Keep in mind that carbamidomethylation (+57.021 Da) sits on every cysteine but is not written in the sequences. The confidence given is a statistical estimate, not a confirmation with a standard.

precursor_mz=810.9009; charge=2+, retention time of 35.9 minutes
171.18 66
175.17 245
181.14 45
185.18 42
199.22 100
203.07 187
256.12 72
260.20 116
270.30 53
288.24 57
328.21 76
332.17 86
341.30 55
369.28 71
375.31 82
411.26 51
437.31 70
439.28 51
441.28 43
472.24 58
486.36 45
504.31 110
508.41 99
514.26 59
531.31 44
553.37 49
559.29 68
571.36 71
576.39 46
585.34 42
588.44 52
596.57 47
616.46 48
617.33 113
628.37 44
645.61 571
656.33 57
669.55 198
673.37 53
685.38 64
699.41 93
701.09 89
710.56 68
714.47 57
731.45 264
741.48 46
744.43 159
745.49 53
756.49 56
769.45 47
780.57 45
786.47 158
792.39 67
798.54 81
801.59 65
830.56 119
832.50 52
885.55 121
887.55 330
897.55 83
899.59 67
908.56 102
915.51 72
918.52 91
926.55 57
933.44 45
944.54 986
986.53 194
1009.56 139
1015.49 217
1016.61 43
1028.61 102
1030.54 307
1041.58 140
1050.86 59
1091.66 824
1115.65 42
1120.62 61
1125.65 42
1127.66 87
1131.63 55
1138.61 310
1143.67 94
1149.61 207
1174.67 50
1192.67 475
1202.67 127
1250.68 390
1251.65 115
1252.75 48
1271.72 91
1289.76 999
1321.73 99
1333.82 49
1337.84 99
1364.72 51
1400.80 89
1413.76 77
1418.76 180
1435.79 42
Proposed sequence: AMEPTFGGVNLEDIK, high
Calculated monoisotopic mass: 1619.7865 Da
Intensity explained: 50%
Bond coverage: 12 of 14
Observed mass: 1619.787 Da
Stretches of unproven order: A1-M2, I14-K15
Marked peaks:
ion	m/z
a2	175.17
b2-H2O	185.18
b2	203.07
y2	260.20
b3	332.17
y3	375.31
b4-H2O	411.26
y4-H2O	486.36
y4	504.31
y5	617.33
y12 2+	645.61
y13-H2O 2+	701.09
y6-NH3	714.47
y6	731.45
y7	830.56
y8	887.55
y9-H2O	926.55
y9	944.54
b10-H2O	986.53
y10	1091.66
y11-H2O	1174.67
y11	1192.67
y12-H2O	1271.72
y12	1289.76
y13-H2O	1400.80
y13	1418.76

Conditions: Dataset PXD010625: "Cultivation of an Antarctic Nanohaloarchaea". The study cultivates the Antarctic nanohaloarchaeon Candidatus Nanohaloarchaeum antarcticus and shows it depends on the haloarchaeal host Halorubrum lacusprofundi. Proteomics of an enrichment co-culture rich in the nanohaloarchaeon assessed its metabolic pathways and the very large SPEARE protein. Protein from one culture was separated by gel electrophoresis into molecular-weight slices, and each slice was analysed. Sample conditions: run type: fraction series; organism: Candidatus Nanohaloarchaeum antarcticus with Halorubrum lacusprofundi (enrichment co-culture); material: cells (whole cell protein extract); extract: SDS-PAGE gel slice, in-gel trypsin digest; fraction: gel slice 95-175 kDa. Proteins were cut into peptides with trypsin. Instrument = Orbitrap Fusion Lumos. MS2 resolution: low (0.5 m/z tolerance).